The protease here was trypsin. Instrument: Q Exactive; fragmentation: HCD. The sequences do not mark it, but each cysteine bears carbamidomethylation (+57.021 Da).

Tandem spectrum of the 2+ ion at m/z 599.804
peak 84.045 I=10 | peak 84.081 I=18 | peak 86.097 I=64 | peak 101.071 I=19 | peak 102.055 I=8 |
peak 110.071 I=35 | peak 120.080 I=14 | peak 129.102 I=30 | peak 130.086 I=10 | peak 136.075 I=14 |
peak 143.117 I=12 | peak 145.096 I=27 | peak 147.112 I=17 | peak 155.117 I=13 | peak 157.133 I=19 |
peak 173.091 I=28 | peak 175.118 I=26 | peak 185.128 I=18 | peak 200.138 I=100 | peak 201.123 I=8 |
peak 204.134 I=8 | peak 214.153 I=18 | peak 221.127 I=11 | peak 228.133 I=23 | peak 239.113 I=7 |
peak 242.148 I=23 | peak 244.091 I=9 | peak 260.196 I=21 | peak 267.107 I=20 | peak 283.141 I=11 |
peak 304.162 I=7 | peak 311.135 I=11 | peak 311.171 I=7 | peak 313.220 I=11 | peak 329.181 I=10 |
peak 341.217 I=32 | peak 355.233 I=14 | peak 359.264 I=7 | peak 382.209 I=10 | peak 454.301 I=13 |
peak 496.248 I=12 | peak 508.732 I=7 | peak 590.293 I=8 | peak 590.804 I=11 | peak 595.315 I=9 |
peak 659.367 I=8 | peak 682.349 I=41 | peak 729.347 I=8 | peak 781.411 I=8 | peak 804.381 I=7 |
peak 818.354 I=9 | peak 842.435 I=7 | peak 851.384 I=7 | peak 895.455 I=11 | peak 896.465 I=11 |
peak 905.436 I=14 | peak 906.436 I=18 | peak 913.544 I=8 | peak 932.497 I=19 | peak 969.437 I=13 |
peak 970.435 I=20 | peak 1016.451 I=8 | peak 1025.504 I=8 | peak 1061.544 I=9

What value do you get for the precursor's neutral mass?
Subtract 1.00728 from the m/z and multiply the result by 2: 1197.593 Da.

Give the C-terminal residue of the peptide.
R, that is, arginine.

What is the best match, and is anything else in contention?
- HESSVLLEER (confidence 98%)

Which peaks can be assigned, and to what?
* 84.045 = E-H2O immonium
* 86.097 = L/I immonium
* 102.055 = E immonium
* 110.071 = H immonium
* 175.118 = y1
* 239.113 = a2
* 267.107 = b2
* 304.162 = y2
* 590.804 = p-H2O^2+
* 659.367 = y5
* 895.455 = b8
* 896.465 = b8 isotope
* 932.497 = y8
* 1061.544 = y9

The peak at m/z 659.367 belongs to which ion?
Ion: y5. m/z: 659.367. Corresponds to the last 5 residues (LLEER), charge 1+.

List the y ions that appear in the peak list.
y1, y2, y5, y8 and y9.

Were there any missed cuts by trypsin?
No site was missed.

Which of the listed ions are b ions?
b2 and b8.